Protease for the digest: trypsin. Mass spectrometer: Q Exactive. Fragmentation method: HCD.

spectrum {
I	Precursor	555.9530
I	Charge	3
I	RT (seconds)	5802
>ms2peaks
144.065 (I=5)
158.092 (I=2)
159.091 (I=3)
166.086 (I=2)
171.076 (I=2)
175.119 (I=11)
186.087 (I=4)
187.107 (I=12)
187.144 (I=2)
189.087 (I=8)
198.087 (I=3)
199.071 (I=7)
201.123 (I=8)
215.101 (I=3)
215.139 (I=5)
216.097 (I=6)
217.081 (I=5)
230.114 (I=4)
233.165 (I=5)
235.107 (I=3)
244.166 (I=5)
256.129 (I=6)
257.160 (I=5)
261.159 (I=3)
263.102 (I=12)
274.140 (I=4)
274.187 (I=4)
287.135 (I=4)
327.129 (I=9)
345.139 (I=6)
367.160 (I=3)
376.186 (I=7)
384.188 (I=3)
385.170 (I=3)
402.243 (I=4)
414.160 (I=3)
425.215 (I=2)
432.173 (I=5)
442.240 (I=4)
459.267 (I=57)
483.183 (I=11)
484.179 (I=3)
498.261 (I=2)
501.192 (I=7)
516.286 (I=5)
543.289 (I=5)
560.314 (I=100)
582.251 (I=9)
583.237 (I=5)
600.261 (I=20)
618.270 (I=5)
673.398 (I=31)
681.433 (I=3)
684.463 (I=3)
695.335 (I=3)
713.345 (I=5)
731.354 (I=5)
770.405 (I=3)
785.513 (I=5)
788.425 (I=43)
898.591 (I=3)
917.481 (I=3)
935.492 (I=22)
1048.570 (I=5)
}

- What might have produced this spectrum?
  DTQSSVLFDITGQVR
How sure: 0.99

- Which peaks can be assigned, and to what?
  175.119: y1
274.187: y2
402.243: y3
459.267: y4
560.314: y5
673.398: y6
788.425: y7
935.492: y8
1048.570: y9
217.081: b2
345.139: b3
432.173: b4
618.270: b6
731.354: b7
158.092: y1-NH3
257.160: y2-NH3
442.240: y4-NH3
543.289: y5-NH3
770.405: y7-H2O
917.481: y8-H2O
516.286: y9-NH3++
199.071: b2-H2O
327.129: b3-H2O
414.160: b4-H2O
501.192: b5-H2O
600.261: b6-H2O
713.345: b7-H2O
189.087: a2
186.087: GQ internal
187.107: SV internal
187.144: IT-CO internal
198.087: QS-H2O internal
215.139: IT internal
216.097: QS internal
230.114: TQ internal
233.165: LF-CO internal
235.107: FD-CO internal
256.129: SSV-H2O internal
261.159: LF internal
263.102: FD internal
274.140: SSV internal
287.135: TGQ internal
376.186: LFD internal

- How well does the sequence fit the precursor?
  m/z calculated: 555.9529. Resulting error: +0.1 ppm.

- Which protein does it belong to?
  Major vault protein (Mvp, Q62667), residues 68 to 82.

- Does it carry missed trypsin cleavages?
  Missed cleavages: none.

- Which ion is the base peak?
  The signal at m/z 560.314 corresponds to y5, namely the last 5 residues (TGQVR), charge 1+.